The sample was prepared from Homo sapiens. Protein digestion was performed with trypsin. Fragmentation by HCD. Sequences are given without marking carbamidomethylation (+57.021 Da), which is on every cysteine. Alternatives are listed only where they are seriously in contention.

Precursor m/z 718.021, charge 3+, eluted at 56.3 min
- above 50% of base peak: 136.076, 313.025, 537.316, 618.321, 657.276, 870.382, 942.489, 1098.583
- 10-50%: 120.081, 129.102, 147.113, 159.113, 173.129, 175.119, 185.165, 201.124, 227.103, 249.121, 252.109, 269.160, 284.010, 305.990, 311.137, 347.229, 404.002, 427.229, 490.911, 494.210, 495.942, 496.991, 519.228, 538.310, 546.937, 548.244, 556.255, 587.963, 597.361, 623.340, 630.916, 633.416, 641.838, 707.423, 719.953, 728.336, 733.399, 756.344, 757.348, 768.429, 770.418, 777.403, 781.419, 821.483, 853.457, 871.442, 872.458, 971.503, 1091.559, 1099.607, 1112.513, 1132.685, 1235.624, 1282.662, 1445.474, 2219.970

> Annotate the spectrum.
y1 +K at 147.113, y3 +SI at 347.229, y5 +FE at 623.340, y8 +ATF at 942.489, y10 +GV at 1098.583, y12 +PS at 1282.662, y12++ at 641.838, b2 +NH at 252.109, b4 +NQ at 494.210, b5 +Y at 657.276, b6 +V at 756.344, b7 +N at 870.382, b10++ +PSG at 556.255, y1-H2O at 129.102, y7-H2O++ at 427.229, b9-NH3++ at 519.228, int SI-CO at 173.129, int SI at 201.124, int TF at 249.121, immonium F at 120.081, immonium Y at 136.076

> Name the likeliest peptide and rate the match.
NHNQYVNPSGVATFFESIK
Reliability: 99%